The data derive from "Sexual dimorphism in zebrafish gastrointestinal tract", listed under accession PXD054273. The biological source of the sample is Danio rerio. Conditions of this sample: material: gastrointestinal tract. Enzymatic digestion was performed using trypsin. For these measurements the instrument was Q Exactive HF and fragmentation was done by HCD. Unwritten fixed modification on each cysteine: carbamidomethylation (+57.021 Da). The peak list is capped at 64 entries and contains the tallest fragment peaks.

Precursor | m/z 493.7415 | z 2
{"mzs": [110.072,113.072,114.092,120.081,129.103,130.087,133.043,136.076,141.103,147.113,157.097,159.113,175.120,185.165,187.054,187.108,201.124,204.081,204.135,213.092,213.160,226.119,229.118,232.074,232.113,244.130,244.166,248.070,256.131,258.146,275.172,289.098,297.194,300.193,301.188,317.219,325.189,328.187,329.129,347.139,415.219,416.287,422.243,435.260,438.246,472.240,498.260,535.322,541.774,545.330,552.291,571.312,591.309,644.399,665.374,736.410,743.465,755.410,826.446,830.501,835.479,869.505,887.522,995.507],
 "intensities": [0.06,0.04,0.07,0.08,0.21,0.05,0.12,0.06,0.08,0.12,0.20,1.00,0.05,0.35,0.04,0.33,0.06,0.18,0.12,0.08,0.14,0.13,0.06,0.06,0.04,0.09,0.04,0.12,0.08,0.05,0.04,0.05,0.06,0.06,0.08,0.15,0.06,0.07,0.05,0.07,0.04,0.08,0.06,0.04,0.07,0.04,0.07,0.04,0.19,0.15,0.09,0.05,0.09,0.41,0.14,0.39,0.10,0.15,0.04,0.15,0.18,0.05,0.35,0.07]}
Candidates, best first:
* CAGYLFQK - 90%
PTMs: only the fixed ones
Calculated monoisotopic mass: 985.4691 Da
Precursor mass error: -0.7 ppm
Matched intensity: 17%
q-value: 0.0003
Protein: FUN14 domain-containing protein 2 (fundc2, A0A0R4ITL8)
Protein positions: 55-62
Taxon: Danio rerio
Cleavage: one end was not made by the enzyme
Residues the ladder does not order: none
Ions assigned: 120.081 [imm(F)]; 129.103 [y1-H2O]; 130.087 [y1-NH3]; 133.043 [a1]; 136.076 [imm(Y)]; 147.113 [y1]; 204.081 [a2]; 232.074 [b2]; 258.146 [y2-NH3]; 275.172 [y2]; 289.098 [b3]; 422.243 [y3]; 535.322 [y4]; 755.410 [y6]; 826.446 [y7]